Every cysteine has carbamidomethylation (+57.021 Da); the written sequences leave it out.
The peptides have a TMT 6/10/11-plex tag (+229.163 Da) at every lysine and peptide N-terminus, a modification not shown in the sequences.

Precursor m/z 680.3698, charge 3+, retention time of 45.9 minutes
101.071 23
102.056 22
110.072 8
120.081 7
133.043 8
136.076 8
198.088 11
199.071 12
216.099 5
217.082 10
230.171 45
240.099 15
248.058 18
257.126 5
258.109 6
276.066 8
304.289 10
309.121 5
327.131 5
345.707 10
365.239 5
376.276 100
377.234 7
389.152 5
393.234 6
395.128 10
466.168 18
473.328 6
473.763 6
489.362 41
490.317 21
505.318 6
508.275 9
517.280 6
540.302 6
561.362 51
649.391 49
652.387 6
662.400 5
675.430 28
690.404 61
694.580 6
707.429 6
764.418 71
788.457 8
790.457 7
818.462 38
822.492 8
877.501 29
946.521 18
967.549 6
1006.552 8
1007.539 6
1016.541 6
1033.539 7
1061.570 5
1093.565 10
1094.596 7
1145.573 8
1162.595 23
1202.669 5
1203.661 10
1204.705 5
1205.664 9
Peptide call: FLAEQQSEIDCLK, very strong, 99%
Elemental formula: C84[13C]8H149N19[15N]2O28S
Explained intensity: 68%
Backbone bonds with an ion: 10 of 12
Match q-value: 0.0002
Protein match: Nucleoprotein TPR (Tpr, F1MA98)
Position in protein: 28-40
Measured neutral mass: 2038.088 Da
Peaks accounted for:
101.071  imm. Q
102.056  imm. E
120.081  imm. F
133.043  imm. C(cam)
198.088  int(QS-H2O)
199.071  int(SE-H2O)
216.099  int(QS)
217.082  int(SE)
230.171  whole tag
240.099  int(EQ-H2O)
257.126  int(QQ)
258.109  int(EQ)
276.066  int(DC)
376.276  y1+
389.152  int(IDC)
489.362  y2+
561.362  b3+
649.391  y3+
690.404  b4+
764.418  y4+
818.462  b5+
877.501  y5+
946.521  b6+
1006.552  y6+
1145.573  b8-NH3+
1162.595  b8+

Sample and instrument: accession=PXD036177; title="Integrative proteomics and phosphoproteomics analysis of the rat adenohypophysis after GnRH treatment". The origin of the sample is Rattus norvegicus. Conditions of this sample: material: adenohypophysis; multiplexed conditions: negative control and GnRH (gonadorelin) treated. Peptides were generated by digestion with trypsin. Spectra were acquired by HCD fragmentation; the instrument was Q Exactive HF.